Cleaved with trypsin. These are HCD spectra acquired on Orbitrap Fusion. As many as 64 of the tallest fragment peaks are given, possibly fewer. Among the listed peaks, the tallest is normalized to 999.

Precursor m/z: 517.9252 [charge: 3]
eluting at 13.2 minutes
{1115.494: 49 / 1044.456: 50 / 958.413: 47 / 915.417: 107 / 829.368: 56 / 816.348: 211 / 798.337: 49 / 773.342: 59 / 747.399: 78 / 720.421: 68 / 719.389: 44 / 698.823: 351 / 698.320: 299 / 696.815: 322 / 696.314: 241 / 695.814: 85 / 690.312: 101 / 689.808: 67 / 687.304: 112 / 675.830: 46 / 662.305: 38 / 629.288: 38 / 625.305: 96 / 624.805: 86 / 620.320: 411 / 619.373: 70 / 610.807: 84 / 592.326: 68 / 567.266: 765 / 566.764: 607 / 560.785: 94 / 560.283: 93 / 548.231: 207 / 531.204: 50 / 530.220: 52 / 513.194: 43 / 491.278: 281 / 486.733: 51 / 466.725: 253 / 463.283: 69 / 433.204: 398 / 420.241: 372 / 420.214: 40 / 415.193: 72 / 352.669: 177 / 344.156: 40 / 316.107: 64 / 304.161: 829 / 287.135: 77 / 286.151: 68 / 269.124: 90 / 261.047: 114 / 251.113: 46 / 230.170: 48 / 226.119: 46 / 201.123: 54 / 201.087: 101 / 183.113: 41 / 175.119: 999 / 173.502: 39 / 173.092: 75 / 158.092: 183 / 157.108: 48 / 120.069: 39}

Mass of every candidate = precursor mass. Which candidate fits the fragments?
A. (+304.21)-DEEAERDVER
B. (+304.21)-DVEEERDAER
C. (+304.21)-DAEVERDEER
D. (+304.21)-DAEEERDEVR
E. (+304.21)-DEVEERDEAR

Candidate C. Ion types: b and y; matched: 5 for A, 5 for B, 13 for C, 6 for D and 3 for E.

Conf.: 99%
Fragment assignments:
175.119 → y1
304.161 → y2
433.204 → y3
548.231 → y4
352.669 → y5 2+
466.725 → y7 2+
566.764 → y9 2+
420.241 → b1
491.278 → b2
620.320 → b3
719.389 → b4
560.283 → b7 2+
624.805 → b8 2+
157.108 → y1-H2O
158.092 → y1-NH3
286.151 → y2-H2O
287.135 → y2-NH3
415.193 → y3-H2O
530.220 → y4-H2O
531.204 → y4-NH3
687.304 → y5-NH3
344.156 → y5-NH3 2+
816.348 → y6-NH3
915.417 → y7-NH3
1044.456 → y8-NH3
1115.494 → y9-NH3
463.283 → a2
592.326 → a3
173.092 → AE-CO internal
201.087 → AE internal
560.785 → b7 2+ M+1
567.266 → y9 2+ M+1
625.305 → b8 2+ M+1